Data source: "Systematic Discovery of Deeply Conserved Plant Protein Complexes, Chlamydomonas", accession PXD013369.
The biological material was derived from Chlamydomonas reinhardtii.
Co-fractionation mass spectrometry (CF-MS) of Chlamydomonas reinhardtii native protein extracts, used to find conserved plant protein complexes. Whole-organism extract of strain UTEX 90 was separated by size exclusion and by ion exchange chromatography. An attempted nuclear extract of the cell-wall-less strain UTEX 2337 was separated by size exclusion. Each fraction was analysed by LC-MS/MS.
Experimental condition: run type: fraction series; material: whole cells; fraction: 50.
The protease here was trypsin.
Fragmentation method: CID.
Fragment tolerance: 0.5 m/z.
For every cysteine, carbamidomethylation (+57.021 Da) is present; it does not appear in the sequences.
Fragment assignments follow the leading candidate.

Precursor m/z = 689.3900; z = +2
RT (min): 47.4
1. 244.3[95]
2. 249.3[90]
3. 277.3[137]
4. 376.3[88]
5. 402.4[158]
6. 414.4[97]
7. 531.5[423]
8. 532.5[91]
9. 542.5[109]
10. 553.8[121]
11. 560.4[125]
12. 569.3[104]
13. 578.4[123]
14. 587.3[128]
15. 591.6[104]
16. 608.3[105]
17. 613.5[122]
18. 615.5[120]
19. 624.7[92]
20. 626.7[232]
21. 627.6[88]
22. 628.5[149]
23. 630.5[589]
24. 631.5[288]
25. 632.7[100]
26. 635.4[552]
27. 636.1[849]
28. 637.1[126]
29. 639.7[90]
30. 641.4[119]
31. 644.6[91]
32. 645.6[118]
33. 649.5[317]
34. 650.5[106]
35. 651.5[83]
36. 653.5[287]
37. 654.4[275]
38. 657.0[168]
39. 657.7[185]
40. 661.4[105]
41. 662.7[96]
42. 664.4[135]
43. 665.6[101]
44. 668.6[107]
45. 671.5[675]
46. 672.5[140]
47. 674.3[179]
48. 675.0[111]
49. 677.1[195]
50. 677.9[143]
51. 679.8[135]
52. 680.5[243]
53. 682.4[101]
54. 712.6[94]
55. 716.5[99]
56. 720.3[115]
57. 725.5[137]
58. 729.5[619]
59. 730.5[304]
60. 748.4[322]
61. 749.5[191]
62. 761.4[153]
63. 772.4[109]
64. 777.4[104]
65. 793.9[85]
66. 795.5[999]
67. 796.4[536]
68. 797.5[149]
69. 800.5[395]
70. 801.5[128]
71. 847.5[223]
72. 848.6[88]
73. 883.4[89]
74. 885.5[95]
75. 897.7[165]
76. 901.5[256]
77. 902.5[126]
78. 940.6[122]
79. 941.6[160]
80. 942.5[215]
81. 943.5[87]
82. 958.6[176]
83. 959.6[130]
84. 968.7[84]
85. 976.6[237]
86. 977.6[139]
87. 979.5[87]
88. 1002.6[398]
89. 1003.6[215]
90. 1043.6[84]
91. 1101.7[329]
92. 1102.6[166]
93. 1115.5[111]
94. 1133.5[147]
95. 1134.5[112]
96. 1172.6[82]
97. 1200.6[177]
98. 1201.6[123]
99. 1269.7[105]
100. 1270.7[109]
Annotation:
mz,ion
402.4,y3
531.5,y4
630.5,y5
729.5,y6
800.5,y7
901.5,y8
1002.6,y9
1101.7,y10
277.3,b2
376.3,b3
578.4,b5
649.5,b6
748.4,b7
847.5,b8
976.6,b9
560.4,b5-H2O
958.6,b9-H2O
249.3,a2
680.5,precursor-H2O++
532.5,y4 iso1
631.5,y5 iso1
650.5,b6 iso1
730.5,y6 iso1
749.5,b7 iso1
801.5,y7 iso1
848.6,b8 iso1
902.5,y8 iso1
959.6,b9-H2O iso1
977.6,b9 iso1
1003.6,y9 iso1
1102.6,y10 iso1
Ranking:
#1 IYVTTAVVENLR - 99%
Mass error: -0.7 ppm | Explained intensity: 38% | Bond coverage: 8 of 11 | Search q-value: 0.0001 | Order not shown by the fragments: I1-Y2, N10-R12